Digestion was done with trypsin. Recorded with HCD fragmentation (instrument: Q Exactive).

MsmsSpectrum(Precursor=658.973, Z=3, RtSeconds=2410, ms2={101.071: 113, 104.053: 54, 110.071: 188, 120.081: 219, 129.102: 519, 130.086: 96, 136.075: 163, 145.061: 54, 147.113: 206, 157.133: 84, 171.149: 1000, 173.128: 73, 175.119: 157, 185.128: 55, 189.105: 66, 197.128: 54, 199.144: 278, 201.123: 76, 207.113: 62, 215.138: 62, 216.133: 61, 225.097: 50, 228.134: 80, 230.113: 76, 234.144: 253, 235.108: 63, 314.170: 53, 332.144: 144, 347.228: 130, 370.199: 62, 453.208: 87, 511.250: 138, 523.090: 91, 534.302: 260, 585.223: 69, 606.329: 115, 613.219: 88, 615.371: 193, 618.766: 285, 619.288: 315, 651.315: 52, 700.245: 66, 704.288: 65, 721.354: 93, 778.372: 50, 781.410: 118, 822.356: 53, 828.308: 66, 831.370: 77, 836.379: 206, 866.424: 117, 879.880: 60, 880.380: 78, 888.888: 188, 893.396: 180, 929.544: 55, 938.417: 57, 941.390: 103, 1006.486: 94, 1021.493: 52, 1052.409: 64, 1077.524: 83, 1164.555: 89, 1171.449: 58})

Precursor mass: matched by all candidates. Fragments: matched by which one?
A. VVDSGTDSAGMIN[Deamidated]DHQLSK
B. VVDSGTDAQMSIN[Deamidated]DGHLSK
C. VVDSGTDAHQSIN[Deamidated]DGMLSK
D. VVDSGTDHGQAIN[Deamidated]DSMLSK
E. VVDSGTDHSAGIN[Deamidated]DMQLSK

The answer is VVDSGTDHSAGIN[Deamidated]DMQLSK, option E. Tally of matched b and y ions: 9 for A, 9 for B, 9 for C, 10 for D and 15 for E.

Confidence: confident, 99%
Ion assignments: 147.113 -> y1, 234.144 -> y2, 347.228 -> y3, 606.329 -> y5, 721.354 -> y6, 836.379 -> y7, 1006.486 -> y9, 1077.524 -> y10, 1164.555 -> y11, 651.315 -> y12++, 831.370 -> y16++, 888.888 -> y17++, 938.417 -> y18++, 199.144 -> b2, 314.170 -> b3, 129.102 -> y1-H2O, 130.086 -> y1-NH3, 216.133 -> y2-H2O, 879.880 -> y17-H2O++, 880.380 -> b9-H2O, 171.149 -> a2, 145.061 -> internal SG, 173.128 -> internal LS-CO, 201.123 -> internal LS, 225.097 -> internal HS, 101.071 -> Imm-Q, 104.053 -> Imm-M, 110.071 -> Imm-H